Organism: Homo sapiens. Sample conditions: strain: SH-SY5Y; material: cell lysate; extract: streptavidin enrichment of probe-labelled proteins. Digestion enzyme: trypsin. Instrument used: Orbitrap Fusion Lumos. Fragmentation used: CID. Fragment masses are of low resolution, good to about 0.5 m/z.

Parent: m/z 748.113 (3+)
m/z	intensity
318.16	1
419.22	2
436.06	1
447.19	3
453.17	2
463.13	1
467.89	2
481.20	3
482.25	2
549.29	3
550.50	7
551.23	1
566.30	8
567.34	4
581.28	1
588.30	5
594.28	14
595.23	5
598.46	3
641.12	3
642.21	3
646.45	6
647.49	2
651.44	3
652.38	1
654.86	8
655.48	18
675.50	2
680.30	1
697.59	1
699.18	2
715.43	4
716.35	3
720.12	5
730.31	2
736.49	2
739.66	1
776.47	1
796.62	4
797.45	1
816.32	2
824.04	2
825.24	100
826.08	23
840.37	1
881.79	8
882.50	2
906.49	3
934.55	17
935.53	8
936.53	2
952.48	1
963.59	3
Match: FGLYLPLFK[TMT6plex]PSVSTSK[TMT6plex] (99%)
PTMs: a TMT 6/10/11-plex tag on K9 and a TMT 6/10/11-plex tag on K16 | Source protein: Electrogenic aspartate/glutamate antiporter SLC25A13, mitochondrial (SLC25A13, Q9UJS0) | Residues the ladder does not order: F1-Y4, P6-L7, F8-K9, P10-V12, S13-K16
Fragment annotation: {"481.20": "b4", "566.30": "a5", "594.28": "b5", "595.23": "b5 isotope", "651.44": "y4", "652.38": "y4 isotope", "654.86": "b9^2", "720.12": "y9^2", "796.62": "b12^2", "825.24": "y11^2", "881.79": "y12^2 or b14-H2O^2", "934.55": "y7", "935.53": "y7 isotope"}